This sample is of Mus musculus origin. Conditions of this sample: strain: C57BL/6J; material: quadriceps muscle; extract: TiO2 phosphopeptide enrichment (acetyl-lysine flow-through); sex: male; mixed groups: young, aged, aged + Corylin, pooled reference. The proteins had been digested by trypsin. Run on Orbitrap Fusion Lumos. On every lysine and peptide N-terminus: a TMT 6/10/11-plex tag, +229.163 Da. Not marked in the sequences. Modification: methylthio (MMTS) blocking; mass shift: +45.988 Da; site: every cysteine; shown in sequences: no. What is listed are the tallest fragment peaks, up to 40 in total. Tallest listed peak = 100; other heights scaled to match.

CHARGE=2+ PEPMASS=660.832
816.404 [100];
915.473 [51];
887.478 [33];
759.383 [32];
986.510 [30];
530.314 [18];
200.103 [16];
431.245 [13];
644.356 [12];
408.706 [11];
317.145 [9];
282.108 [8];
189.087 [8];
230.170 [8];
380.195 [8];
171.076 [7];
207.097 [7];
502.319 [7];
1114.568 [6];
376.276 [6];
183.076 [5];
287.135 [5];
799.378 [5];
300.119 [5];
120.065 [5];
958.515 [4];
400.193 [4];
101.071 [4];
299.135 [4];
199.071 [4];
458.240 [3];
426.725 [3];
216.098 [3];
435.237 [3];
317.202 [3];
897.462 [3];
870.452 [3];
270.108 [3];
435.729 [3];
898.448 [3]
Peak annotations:
y1 120.065
y2 207.097
b1 317.202
b2 431.245
b3 530.314
b4 644.356
b5 759.383
b6 816.404
b7 915.473
b8 986.510
b9 1114.568
y2-H2O 189.087
y3-H2O 317.145
b6-NH3 799.378
b7-H2O 897.462
b7-NH3 898.448
a3 502.319
a7 887.478
a8 958.515
int(AQ) 200.103
int(QS) 216.098
int(AQS) 287.135
imm Q 101.071
whole tag 230.170
Proposed peptides:
- SNVNDGVAQST (99%)
Modified residues: only the fixed ones | Molecular formula: C50[13C]4H90N15[15N]O22 | Intensity explained: 83% | Bond coverage: 10 of 10 | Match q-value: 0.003 | Species: Mus musculus | Neutral mass: 1319.649 Da | Residues the ladder does not order: none